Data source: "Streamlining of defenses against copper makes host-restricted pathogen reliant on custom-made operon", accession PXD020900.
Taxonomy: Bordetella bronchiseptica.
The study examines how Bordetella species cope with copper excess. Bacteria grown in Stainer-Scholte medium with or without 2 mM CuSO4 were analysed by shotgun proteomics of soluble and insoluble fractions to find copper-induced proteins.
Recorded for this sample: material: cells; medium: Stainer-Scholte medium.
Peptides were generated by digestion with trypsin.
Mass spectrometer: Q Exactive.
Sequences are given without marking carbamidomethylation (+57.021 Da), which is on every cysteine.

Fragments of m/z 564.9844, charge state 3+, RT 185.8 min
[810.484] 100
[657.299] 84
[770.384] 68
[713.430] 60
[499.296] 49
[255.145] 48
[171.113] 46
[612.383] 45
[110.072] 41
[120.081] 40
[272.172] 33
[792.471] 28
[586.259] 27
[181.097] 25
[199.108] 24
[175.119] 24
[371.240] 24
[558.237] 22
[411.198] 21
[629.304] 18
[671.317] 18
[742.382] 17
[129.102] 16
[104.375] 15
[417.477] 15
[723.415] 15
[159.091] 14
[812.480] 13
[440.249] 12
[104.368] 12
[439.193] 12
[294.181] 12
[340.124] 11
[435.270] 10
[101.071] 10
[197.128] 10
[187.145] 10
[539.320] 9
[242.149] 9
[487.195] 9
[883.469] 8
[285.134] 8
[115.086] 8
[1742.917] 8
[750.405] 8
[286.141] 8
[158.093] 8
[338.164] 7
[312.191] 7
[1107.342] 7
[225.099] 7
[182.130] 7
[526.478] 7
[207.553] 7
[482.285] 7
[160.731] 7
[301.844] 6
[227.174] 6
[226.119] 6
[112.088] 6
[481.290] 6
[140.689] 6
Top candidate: VSDHFAIIPTLQVPR - 99%
PTMs: none
Molecular formula: C78H125N21O21
Theoretical neutral mass: 1691.9359 Da
Mass error: -2.7 ppm
Protein match: DNA topoisomerase (topB_1, A0ABR4RIT1)
Organism: Bordetella bronchiseptica
Fragment annotation: 101.07 is Q immonium, 110.07 is H immonium, 112.09 is R-NH3 immonium, 120.08 is F immonium, 158.09 is y1-NH3, 171.11 is int. PT-CO, 175.12 is y1, 181.10 is int. PT-H2O, 197.13 is int. VP, 199.11 is int. PT, 227.17 is int. II, 242.15 is int. LQ, 255.15 is y2-NH3, 272.17 is y2, 285.13 is int. HF, 294.18 is int. IPT-H2O, 312.19 is int. IPT, 340.12 is int. SDH, 371.24 is y3, 411.20 is a4, 439.19 is b4, 440.25 is int. PTLQ, 481.29 is y4-H2O, 487.20 is int. SDHF, 499.30 is y4, 539.32 is int. PTLQV, 586.26 is b5, 612.38 is y5, 629.30 is a6, 657.30 is b6, 713.43 is y6, 770.38 is b7, 792.47 is y7-H2O, 810.48 is y7, 883.47 is b8